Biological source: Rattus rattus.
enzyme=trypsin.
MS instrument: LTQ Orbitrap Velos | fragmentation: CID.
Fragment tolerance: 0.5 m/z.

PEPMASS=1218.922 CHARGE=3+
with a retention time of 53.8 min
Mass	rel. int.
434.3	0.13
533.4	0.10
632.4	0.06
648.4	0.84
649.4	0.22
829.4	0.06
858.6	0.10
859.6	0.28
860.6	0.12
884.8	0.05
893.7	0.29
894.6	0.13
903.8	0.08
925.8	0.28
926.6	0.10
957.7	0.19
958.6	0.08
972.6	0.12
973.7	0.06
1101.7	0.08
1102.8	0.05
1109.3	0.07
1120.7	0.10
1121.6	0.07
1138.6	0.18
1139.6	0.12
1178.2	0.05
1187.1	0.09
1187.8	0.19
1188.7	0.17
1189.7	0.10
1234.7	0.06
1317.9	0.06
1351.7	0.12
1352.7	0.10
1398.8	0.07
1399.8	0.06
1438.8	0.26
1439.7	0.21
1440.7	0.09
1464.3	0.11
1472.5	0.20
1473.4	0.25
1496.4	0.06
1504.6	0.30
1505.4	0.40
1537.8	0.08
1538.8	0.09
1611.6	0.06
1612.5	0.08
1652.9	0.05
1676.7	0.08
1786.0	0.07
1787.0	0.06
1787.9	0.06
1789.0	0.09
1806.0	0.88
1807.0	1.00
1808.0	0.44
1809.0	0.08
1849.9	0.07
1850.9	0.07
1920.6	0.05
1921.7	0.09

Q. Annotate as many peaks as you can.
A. 632.4 (y5), 859.6 (y8), 972.6 (y9), 1101.7 (y10), 1188.7 (y11), 1351.7 (y12), 1438.8 (y13), 1537.8 (y14), 1806.0 (y17), 903.8 (y17²⁺), 1504.6 (y27²⁺), 434.3 (b1), 533.4 (b2), 648.4 (b3), 858.6 (b5), 957.7 (b6), 1120.7 (b7), 1234.7 (b8), 1849.9 (b13), 925.8 (b13²⁺), 1109.3 (b17²⁺), 1398.8 (b22²⁺), 1789.0 (y17-NH3), 649.4 (b3 13C), 860.6 (y8 13C), 958.6 (b6 13C), 973.7 (y9 13C), 1121.6 (b7 13C), 1189.7 (y11 13C), 1352.7 (y12 13C), 1439.7 (y13 13C), 1538.8 (y14 13C), 1807.0 (y17 13C), 1850.9 (b13 13C)

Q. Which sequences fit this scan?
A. [+304.2054]-EVDPLVYNM[+15.9949]SHEDPGNVSYSEIGGLSEQIR, near certain, 99%